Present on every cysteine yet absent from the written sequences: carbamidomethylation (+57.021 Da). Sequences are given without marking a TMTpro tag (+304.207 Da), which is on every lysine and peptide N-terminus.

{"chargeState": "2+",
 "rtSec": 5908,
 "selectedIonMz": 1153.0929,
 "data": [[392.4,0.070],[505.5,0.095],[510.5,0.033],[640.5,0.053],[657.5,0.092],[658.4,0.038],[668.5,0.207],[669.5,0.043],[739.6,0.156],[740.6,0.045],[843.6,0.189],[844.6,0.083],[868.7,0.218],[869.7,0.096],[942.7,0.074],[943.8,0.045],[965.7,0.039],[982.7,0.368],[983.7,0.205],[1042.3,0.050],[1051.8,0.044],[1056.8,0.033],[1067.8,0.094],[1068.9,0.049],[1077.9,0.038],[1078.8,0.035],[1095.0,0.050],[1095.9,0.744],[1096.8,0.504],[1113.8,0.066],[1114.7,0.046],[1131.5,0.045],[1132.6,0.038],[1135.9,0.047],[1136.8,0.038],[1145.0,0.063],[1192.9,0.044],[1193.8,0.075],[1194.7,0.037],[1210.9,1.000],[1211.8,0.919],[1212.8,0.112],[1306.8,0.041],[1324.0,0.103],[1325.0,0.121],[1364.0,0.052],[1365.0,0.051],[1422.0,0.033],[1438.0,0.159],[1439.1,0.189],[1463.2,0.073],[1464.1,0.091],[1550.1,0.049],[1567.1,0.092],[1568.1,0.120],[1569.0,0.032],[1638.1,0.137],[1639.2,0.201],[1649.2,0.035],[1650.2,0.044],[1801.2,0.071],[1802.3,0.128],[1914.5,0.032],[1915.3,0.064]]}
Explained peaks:
  510.5 y4
  657.5 y5 +F
  843.6 y7 +GE
  942.7 y8 +V
  1056.8 y9 +N
  1113.8 y10 +G
  1210.9 y11 +P
  1324.0 y12 +L
  1438.0 y13 +N
  1567.1 y14 +E
  1638.1 y15 +A
  1801.2 y16 +Y
  505.5 b2 +SL
  668.5 b3 +Y
  739.6 b4 +A
  868.7 b5 +E
  982.7 b6 +N
  1095.9 b7 +L
  1364.0 b10 +PGN
  1463.2 b11 +V
  1649.2 b13 +GE
  1193.8 y11-NH3
  1306.8 y12-NH3
  1550.1 y14-NH3
  965.7 b6-NH3
  1077.9 b7-H2O
  1067.8 a7
  658.4 y5 13C
  669.5 b3 13C
  740.6 b4 13C
  844.6 y7 13C
  869.7 b5 13C
  943.8 y8 13C
  983.7 b6 13C
  1096.8 b7 13C
  1114.7 y10 13C
  1194.7 y11-NH3 13C
  1211.8 y11 13C
  1365.0 b10 13C
  1650.2 b13 13C
Putative peptide: SLYAENLPGNVGEFTAYR [very high, 99%]
Molecular formula: C98[13C]7H158N24[15N]2O32 | Mass error: +0.1 ppm | Intensity explained: 79% | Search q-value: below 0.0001 | Source protein: Leukocyte receptor cluster member 8 (LENG8, Q96PV6) | Residues: 649-666 | Taxon: Homo sapiens | Order not shown by the fragments: S1-L2, G12-E13, T15-R18

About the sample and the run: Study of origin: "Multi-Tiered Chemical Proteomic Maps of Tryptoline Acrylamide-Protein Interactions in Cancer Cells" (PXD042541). The sample under study is from Homo sapiens. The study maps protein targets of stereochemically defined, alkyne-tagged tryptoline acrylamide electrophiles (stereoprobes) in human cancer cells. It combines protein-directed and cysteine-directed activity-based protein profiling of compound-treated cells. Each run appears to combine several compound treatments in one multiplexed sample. Recorded for this sample: strain: Ramos; material: cells. Cleavage enzyme: trypsin. Fragmentation type: CID. Fragment tolerance: 0.5 m/z.